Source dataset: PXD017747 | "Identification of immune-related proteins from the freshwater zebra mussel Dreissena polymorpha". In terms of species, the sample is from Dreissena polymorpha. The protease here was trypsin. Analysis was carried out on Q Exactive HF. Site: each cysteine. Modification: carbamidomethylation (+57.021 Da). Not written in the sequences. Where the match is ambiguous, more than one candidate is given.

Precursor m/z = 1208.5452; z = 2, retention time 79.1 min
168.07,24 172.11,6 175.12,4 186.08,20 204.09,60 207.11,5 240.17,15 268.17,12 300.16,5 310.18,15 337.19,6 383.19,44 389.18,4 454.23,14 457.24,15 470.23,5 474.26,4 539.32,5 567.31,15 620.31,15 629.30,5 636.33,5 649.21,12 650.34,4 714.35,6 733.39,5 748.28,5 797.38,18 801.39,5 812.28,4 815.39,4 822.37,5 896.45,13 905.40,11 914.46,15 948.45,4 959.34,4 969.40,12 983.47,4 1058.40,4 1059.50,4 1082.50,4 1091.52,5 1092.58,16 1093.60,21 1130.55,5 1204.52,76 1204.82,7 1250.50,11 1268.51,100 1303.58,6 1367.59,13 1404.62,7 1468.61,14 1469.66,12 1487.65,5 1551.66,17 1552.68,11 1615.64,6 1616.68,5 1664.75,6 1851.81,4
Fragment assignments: 207.11 -> a2, 268.17 -> internal PGI, 300.16 -> internal IDA, 310.18 -> y2, 383.19 -> internal PGID, 389.18 -> b4, 454.23 -> internal PGIDA, 457.24 -> y3, 567.31 -> internal PGIDAL, 620.31 -> y4, 649.21 -> internal PSDM(ox)SD, 822.37 -> y6, 905.40 -> y7-CH4SO, 948.45 -> b9, 969.40 -> y7, 1082.50 -> y19-H2O++, 1130.55 -> b11-H2O, 1204.52 -> y10-CH4SO, 1250.50 -> y10-H2O, 1268.51 -> y10, 1303.58 -> y11-CH4SO, 1367.59 -> y11, 1404.62 -> y12-CH4SO, 1468.61 -> y12, 1551.66 -> y13-CH4SO, 1615.64 -> y13, 1664.75 -> y14-CH4SO
Peptide: FSPGIDALM(ox)TVPSDM(ox)SDYFYK
Confidence in the match: confident, 99%
Formula: C109H158N22O36S2 | Calculated mass: 2415.0651 Da | Error: +4.5 ppm | Bonds covered: 10 of 20 | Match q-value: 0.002 | Protein match: Uncharacterized protein (DPMN_109762, A0A9D4KAV0) | Position in protein: 62-82 | Species: Dreissena polymorpha | Neutral mass: 2415.076 Da | Residues the ladder does not order: F1-G4, I5-L8, P12-D14, S16-D17, Y20-K21